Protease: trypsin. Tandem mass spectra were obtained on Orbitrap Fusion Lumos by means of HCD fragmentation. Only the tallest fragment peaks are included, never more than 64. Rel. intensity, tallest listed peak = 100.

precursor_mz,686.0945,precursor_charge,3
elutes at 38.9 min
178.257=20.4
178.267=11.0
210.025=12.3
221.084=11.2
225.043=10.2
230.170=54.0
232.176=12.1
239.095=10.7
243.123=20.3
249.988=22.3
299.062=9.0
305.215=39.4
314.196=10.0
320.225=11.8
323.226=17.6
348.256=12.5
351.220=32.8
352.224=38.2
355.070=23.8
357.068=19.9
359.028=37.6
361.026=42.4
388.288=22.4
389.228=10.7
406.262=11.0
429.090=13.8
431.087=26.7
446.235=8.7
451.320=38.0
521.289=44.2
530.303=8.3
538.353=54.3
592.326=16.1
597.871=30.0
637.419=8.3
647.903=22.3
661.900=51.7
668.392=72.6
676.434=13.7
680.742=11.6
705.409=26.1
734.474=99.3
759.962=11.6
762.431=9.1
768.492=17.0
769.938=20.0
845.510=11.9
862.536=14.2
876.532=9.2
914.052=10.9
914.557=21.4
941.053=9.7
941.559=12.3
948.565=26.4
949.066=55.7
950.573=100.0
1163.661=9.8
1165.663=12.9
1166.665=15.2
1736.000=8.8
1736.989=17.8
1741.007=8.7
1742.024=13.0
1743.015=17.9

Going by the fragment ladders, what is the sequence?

Precursor: m/z 686.0945; charge: 3+; neutral mass: 2055.262 Da.

y series read C-terminus first; origin at water plus a proton (19.018):
y1 451.320: +432.302 = K(+304.21)
y2 538.353: +87.033 = S
y3 637.419: +99.066 = V
y4 734.474: +97.055 = P
y5 862.536: +128.062 = Q
How far from the last y ion to MH+? 1193.73 = an open gap

From a start of one proton (1.007), the b ions read from the N-terminal end:
b1 406.262: +405.255 = T with the terminal +304.21
b2 521.289: +115.027 = D
b3 592.326: +71.037 = A
b4 705.409: +113.083 = L/I
b5 762.431: +57.022 = G

Joining the ladders at b 762.431 and y 862.536: 432.31 = K(+304.21)

The assignment is (tmtpro)-TDALGK(tmtpro)QPVSK(tmtpro), and calculation gives its mass as 2055.251 Da. These steps cannot tell L from I.

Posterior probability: 99%
Peak assignments:
  305.215 intact tag
  406.262 b1
  451.320 y1
  521.289 b2
  538.353 y2
  592.326 b3
  597.871 b6++
  637.419 y3
  661.900 b7++
  676.434 y7++
  705.409 b4
  734.474 y4
  759.962 b9++
  762.431 b5
  768.492 y9++
  845.510 y5-NH3
  862.536 y5